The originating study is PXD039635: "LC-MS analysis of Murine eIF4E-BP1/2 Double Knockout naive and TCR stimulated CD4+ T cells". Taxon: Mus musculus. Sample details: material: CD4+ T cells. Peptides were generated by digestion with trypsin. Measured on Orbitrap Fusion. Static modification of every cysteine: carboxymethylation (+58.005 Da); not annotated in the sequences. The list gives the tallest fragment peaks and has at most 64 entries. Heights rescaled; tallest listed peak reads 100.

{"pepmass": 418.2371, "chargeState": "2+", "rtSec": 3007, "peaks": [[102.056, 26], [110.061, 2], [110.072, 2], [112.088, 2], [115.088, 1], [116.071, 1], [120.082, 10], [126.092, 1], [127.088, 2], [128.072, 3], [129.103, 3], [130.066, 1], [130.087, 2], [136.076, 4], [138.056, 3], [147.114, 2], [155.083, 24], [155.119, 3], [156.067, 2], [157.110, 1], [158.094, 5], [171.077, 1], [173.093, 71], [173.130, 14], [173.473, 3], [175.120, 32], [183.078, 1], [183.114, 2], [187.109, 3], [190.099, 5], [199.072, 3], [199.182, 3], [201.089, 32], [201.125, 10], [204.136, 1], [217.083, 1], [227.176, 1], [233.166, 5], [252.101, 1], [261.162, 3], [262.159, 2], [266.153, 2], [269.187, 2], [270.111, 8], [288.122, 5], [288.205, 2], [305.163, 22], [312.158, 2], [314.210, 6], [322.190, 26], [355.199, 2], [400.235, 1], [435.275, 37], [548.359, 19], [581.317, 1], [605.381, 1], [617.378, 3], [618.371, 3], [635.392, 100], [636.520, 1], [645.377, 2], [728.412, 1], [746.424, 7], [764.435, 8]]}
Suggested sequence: AESLIFR
Posterior probability: 99%
PTMs: none
Theoretical neutral mass: 834.4600 Da
Mass error: -0.4 ppm
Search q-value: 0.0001
Organism: Mus musculus
Observed mass: 834.460 Da
Residues the ladder does not order: none
Peak identities:
175.12: y1+
322.19: y2+
435.28: y3+
548.36: y4+
635.39: y5+
764.44: y6+
201.09: b2+
288.12: b3+
157.11: y1-H2O+
158.09: y1-NH3+
305.16: y2-NH3+
617.38: y5-H2O+
618.37: y5-NH3+
746.42: y6-H2O+
183.08: b2-H2O+
270.11: b3-H2O+
173.09: a2+
173.13: internal SL-CO
183.11: internal SL-H2O
199.07: internal ES-H2O
199.18: internal LI-CO
201.13: internal SL
217.08: internal ES
227.18: internal LI
233.17: internal IF-CO
261.16: internal IF
314.21: internal SLI
102.06: immonium E
112.09: immonium R-NH3
120.08: immonium F